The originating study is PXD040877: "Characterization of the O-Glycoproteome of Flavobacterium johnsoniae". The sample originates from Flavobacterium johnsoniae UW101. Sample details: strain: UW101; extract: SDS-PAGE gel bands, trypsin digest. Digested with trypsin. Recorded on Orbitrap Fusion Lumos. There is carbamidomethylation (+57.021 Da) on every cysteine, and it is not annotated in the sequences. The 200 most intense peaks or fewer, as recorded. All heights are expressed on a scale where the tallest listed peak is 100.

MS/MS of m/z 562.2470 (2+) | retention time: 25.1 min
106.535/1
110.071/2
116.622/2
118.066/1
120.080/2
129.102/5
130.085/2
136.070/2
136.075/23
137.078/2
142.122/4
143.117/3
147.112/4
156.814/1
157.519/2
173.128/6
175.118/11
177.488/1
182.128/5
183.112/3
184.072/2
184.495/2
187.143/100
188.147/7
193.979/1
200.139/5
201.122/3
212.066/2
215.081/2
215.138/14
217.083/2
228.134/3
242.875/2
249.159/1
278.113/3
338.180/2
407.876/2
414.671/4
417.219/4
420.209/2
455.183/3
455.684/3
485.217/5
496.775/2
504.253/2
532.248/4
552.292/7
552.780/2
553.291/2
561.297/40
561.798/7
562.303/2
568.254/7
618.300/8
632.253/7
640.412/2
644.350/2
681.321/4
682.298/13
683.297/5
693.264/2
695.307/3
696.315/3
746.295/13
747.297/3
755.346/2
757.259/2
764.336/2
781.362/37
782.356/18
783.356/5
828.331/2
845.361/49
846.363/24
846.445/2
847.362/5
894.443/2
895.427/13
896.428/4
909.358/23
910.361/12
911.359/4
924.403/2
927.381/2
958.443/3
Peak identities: 175.118 [y1 +R], 338.180 [y2 +Y], 485.217 [y3 +M[Oxidation]], 632.253 [y4 +M[Oxidation]], 746.295 [y5 +N], 909.358 [y6 +Y], 455.183 [y6^2+], 215.138 [b2 +TI], 568.254 [y4-CH4SO], 682.298 [y5-CH4SO], 845.361 [y6-CH4SO], 958.443 [y7-CH4SO], 187.143 [a2], 278.113 [int. YN], 136.075 [Y immonium], 137.078 [Y immonium M+1], 188.147 [a2 M+1], 455.684 [y6^2+ M+1], 683.297 [y5-CH4SO M+1], 747.297 [y5 M+1], 846.363 [y6-CH4SO M+1], 847.362 [y6-CH4SO M+2], 910.361 [y6 M+1], 911.359 [y6 M+2]
Best match: TIYNM[Oxidation]M[Oxidation]YR
Conf.: very high, 99%
Formula: C48H74N12O15S2
Theoretical neutral mass: 1122.4838 Da
Error: -3.9 ppm
Share of listed intensity explained: 56%
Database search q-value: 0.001
Source protein: DNA topoisomerase (ATP-hydrolyzing) (Fjoh_2475, A5FH14)
Location: 598-605
Neutral mass: 1122.479 Da
Residues whose order the peaks leave open: T1-I2
Probably mixed in: QVLSYDNQR, charge 2, m/z 561.78; its peaks: 228.134 [b2], 417.219 [y3], 532.248 [y4], 695.307 [y5], 895.427 [y7]